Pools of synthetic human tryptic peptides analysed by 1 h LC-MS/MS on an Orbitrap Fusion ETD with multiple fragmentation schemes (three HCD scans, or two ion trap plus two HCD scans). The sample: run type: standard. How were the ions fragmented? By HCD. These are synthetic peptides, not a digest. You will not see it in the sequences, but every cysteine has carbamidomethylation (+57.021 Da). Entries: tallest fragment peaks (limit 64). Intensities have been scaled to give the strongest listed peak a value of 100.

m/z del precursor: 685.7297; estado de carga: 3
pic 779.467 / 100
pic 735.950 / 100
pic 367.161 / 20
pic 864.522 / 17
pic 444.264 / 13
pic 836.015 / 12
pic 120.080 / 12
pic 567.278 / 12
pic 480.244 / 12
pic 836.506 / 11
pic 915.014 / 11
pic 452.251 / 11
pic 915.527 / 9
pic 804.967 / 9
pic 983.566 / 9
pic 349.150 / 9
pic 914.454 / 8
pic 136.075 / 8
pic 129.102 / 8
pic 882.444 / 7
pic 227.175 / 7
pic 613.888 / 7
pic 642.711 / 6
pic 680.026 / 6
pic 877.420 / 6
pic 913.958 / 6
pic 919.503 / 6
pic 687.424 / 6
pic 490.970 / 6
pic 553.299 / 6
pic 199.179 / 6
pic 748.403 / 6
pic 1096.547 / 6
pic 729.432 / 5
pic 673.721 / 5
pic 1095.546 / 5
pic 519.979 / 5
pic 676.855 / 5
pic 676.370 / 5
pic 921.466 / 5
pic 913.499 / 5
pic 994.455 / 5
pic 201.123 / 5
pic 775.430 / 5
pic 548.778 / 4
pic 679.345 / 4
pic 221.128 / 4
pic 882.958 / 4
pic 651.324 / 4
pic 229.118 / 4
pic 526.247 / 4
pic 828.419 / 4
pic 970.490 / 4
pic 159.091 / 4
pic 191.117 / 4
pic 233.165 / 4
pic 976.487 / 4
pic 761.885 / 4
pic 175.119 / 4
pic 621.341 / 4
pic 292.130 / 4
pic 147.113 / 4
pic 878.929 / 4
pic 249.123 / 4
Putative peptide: EPTGLSPFLLLPPRPPPAR [highly likely, 90%]
Mods: none
Calculated monoisotopic mass: 2054.1677 Da
Intensity explained: 56%
What each peak is: imm(F) = 120.080, y1 = 175.119, internal-LL-CO = 199.179, internal-LS = 201.123, internal-LL = 227.175, b4-H2O = 367.161, y8 2+ = 444.264, b5-H2O = 480.244, internal-PTGLSP = 553.299, b6-H2O = 567.278, y11 2+ = 613.888, y18 3+ = 642.711, y12 2+ = 687.424, y13 2+ = 735.950, y14 2+ = 779.467, y15 2+ = 836.015, y16 2+ = 864.522